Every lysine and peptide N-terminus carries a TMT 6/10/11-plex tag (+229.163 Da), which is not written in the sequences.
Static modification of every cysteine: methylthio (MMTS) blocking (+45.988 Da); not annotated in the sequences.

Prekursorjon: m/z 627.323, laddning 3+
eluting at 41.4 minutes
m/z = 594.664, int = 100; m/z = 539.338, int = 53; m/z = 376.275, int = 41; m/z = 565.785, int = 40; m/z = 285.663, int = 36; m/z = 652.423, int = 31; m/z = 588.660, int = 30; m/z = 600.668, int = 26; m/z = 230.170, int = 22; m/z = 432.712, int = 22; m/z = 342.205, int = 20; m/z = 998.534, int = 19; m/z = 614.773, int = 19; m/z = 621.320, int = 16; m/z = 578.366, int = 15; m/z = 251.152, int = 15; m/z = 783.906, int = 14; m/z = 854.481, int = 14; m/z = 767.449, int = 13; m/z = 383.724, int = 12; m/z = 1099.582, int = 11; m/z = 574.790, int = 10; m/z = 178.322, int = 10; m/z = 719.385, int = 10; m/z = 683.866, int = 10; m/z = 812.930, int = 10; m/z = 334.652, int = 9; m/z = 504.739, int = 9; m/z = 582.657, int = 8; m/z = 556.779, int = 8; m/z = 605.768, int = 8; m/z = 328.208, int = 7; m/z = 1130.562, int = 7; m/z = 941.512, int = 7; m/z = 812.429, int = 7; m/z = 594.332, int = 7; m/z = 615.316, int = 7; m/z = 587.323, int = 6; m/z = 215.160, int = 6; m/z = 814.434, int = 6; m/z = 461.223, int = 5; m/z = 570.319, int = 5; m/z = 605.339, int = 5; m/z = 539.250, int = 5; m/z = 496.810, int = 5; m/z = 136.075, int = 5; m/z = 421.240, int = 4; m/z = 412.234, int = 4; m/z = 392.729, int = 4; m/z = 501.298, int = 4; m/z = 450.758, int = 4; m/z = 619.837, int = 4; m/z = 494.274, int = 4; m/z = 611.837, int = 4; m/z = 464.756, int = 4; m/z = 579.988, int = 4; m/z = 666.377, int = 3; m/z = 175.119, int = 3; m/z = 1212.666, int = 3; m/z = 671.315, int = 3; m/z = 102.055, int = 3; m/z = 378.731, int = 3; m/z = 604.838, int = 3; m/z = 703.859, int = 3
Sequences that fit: {"RDS(+79.97)LTGSSDLYK": "99%"}
Protein match: Pumilio homolog 1 (Pum1, Q80U78) | Location: 708-719 | Stretches of unproven order: R1-D2
Fragment matches:
| m/z | ion |
|---|---|
| 136.08 | imm. Y |
| 230.17 | intact tag |
| 251.15 | b_2^2+ |
| 285.66 | b_3-H3PO4^2+ |
| 334.65 | b_3^2+ |
| 342.21 | b_4-H3PO4^2+ |
| 376.28 | y_1 |
| 392.73 | b_5-H3PO4^2+ |
| 421.24 | b_6-H3PO4^2+ |
| 432.71 | b_5-H2O^2+ |
| 461.22 | b_6-H2O^2+ |
| 464.76 | b_7-H3PO4^2+ |
| 501.30 | b_2 |
| 504.74 | b_7-H2O^2+ |
| 539.34 | y_2 |
| 565.79 | b_9-H3PO4^2+ |
| 570.32 | b_3-H3PO4 |
| 594.66 | prec-H3PO4^3+ |
| 605.77 | b_9-H2O^2+ |
| 614.77 | b_9^2+ |
| 621.32 | prec-H2O^3+ |
| 652.42 | y_3 |
| 671.32 | b_10^2+ |
| 703.86 | b_11-H3PO4^2+ |
| 767.45 | y_4 |
| 854.48 | y_5 |
| 941.51 | y_6 |
| 998.53 | y_7 |
| 1099.58 | y_8 |
| 1130.56 | b_9-H3PO4 |
| 1212.67 | y_9 |

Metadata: The sample material stems from Mus musculus. Recorded for this sample: strain: C57BL/6J; material: quadriceps muscle; extract: TiO2 phosphopeptide enrichment (acetyl-lysine flow-through); sex: female; mixed groups: young, aged, aged + Corylin, pooled reference. The enzyme used for digestion was trypsin. The measurements were made on Orbitrap Fusion Lumos.